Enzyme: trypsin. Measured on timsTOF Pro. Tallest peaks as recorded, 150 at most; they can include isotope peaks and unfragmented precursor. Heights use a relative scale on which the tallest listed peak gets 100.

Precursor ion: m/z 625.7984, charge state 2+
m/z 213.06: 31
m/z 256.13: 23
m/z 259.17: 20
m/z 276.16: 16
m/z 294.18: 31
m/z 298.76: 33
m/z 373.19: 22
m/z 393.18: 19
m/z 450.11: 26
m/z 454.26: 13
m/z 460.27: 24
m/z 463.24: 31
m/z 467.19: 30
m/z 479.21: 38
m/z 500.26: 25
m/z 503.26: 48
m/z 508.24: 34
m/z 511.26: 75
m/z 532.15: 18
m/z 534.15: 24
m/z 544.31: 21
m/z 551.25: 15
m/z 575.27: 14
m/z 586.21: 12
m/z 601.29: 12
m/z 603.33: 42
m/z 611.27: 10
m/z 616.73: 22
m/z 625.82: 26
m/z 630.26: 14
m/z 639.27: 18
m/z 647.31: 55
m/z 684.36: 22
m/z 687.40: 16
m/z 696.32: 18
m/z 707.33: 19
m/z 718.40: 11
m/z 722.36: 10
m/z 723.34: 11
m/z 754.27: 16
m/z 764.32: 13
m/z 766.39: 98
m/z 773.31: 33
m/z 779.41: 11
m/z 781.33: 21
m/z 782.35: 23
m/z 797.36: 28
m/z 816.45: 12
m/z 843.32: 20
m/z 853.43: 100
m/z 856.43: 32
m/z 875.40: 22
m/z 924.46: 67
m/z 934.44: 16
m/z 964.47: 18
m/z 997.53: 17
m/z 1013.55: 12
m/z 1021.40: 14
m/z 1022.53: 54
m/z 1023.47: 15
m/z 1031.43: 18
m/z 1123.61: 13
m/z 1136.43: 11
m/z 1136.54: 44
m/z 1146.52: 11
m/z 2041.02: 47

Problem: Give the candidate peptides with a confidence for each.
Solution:
1) NDPASYVEVEK, near certain

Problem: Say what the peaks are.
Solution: y2+ = 276.16, y5+ = 603.33, y6+ = 766.39, y7+ = 853.43, y8+ = 924.46, y9++ = 511.26, y10+ = 1136.54, b5-H2O+ = 467.19, internal SYVE = 479.21

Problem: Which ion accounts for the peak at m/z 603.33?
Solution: The annotation at m/z 603.33 is y5+, which stands for the last 5 residues (VEVEK), charge 1+.

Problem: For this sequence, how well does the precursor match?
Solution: m/z calculated: 625.7986. Resulting error: -0.3 ppm.